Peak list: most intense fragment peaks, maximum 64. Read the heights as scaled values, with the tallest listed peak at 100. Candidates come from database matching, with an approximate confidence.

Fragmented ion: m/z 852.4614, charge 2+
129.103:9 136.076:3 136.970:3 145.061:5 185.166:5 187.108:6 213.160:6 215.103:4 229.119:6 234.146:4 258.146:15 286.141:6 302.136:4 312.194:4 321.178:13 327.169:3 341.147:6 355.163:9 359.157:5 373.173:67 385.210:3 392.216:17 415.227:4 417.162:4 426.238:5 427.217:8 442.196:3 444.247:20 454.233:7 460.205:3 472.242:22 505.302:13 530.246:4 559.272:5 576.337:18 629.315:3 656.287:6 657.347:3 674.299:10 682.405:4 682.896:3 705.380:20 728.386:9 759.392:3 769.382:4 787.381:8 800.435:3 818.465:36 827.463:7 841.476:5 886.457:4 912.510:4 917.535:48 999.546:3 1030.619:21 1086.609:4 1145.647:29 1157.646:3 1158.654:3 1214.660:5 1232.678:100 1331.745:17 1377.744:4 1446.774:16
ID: SGLDVSDIVLEALASSK (confidence 99%)
Calculated monoisotopic mass: 1702.8989 Da
Error: +5.5 ppm
Share of listed intensity explained: 85%
Source protein: Cell division protein FtsA (ftsA, Q728V2)
Protein positions: 174-190
Neutral mass: 1702.908 Da
Fragment annotation: 1232.678 (y12), 373.173 (b4), 917.535 (y9), 818.465 (y8), 1145.647 (y11), 472.242 (b5), 1030.619 (y10), 705.380 (y7), 444.247 (a5), 576.337 (y6), 1331.745 (y13), 392.216 (y4), 1446.774 (y14), 258.146 (b3), 321.178 (y3), 505.302 (y5), 674.299 (b7), 355.163 (b4-H2O), 129.103 (y1-H2O), 787.381 (b8), 454.233 (b5-H2O), 187.108 (internal VS), 229.119 (internal LD), 286.141 (internal GLD), 213.160 (internal IV), 656.287 (b7-H2O), 559.272 (b6), 185.166 (internal IV-CO), 1214.660 (y12-H2O), 145.061 (b2), 215.103 (internal DV), 302.136 (internal DVS), 886.457 (b9), 769.382 (b8-H2O), 234.146 (y2), 417.162 (internal DVSD), 999.546 (b10), 759.392 (a8), 800.435 (y16-NH3(2+)), 385.210 (internal GLDV)

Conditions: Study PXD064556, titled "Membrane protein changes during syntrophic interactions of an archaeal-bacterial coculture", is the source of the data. The study covers Nitratidesulfovibrio vulgaris str. Hildenborough and Methanococcus maripaludis S2. Sample conditions: material: whole cells; medium: CCMA medium, anaerobic, 37 °C; time: stationary phase. Digestion protease: trypsin. These are HCD spectra acquired on Orbitrap Exploris 480.